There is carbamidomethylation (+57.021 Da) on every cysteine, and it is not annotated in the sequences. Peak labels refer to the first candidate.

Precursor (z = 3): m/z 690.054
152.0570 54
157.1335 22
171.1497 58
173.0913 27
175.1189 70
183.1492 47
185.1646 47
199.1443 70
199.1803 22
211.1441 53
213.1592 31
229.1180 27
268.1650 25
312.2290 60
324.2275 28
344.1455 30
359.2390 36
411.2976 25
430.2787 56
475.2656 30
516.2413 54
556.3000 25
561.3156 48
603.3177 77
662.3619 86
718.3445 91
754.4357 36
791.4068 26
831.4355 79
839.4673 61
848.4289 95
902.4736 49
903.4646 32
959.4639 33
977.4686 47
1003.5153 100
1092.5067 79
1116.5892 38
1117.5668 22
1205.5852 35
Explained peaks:
175.1189	y(1) +R
475.2656	y(4) +VSN
603.3177	y(5) +Q
718.3445	y(6) +D
831.4355	y(7) +L
902.4736	y(8) +A
1003.5153	y(9) +T
1116.5892	y(10) +L
516.2413	b(6)
839.4673	b(9) +PII
324.2275	internal PII
Call: ASGSNVPIIILTALDQVSNR (very high)
Modified residues: none
Matched intensity: 35%
Bond coverage: 10 of 19
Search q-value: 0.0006
From protein: Two component transcriptional regulator, winged helix family ygiX (Rmet_5392, Q1LC75)
Observed mass: 2067.140 Da
Order not shown by the fragments: A1-V6, P7-I9, V17-N19

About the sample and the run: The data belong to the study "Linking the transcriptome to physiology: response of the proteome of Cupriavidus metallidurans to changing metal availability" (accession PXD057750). Sample species: Cupriavidus metallidurans CH34. Conditions of this sample: medium: Tris-buffered mineral salt medium with sodium gluconate. Digestion: trypsin. Note that the data were acquired on Orbitrap Exploris 480 with HCD fragmentation.